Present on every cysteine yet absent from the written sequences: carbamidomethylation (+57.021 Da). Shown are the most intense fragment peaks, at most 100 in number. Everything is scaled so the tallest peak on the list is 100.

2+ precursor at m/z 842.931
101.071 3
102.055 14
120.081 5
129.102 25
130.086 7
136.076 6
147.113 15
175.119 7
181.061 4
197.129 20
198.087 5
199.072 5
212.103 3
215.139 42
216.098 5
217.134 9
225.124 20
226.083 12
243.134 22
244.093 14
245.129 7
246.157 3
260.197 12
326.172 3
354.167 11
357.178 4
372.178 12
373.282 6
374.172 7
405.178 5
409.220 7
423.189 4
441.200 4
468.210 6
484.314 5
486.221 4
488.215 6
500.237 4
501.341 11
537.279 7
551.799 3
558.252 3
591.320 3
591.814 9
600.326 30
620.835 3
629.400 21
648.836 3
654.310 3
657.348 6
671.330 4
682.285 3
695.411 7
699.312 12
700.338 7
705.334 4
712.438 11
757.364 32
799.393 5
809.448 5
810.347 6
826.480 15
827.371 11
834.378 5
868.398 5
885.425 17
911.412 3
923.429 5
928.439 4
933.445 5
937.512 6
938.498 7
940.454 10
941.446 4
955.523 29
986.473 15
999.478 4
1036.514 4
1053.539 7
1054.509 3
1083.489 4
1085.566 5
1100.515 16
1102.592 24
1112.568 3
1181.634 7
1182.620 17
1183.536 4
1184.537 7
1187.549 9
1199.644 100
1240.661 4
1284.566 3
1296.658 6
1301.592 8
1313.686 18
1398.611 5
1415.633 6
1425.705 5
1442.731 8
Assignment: (+42.01)-SLEN(+0.98)ERILS(+79.97)FIIK - very high, 99%
Mods: acetylation on the N-terminus, deamidation on N4 and phosphorylation on S9
Elemental formula: C73H122N17O26P
Explained intensity: 27%
Bond coverage: 6 of 12
Peak assignments:
102.055: a(1)
120.081: Imm-F
129.102: y(1)-H2O
130.086: y(1)-NH3
147.113: y(1)
215.139: a(2)
225.124: b(2)-H2O
243.134: b(2)
260.197: y(2)
354.167: b(3)-H2O
372.178: b(3)
373.282: y(3)
591.320: y(9)-NH3^2+
648.836: y(10)-NH3^2+
657.348: y(10)^2+
868.398: b(7)-NH3
885.425: b(7)
1181.634: y(9)-NH3
1296.658: y(10)-NH3
1313.686: y(10)
1442.731: y(11)

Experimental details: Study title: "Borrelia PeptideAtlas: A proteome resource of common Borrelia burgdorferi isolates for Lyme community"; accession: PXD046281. Sample source (organism): Borreliella burgdorferi.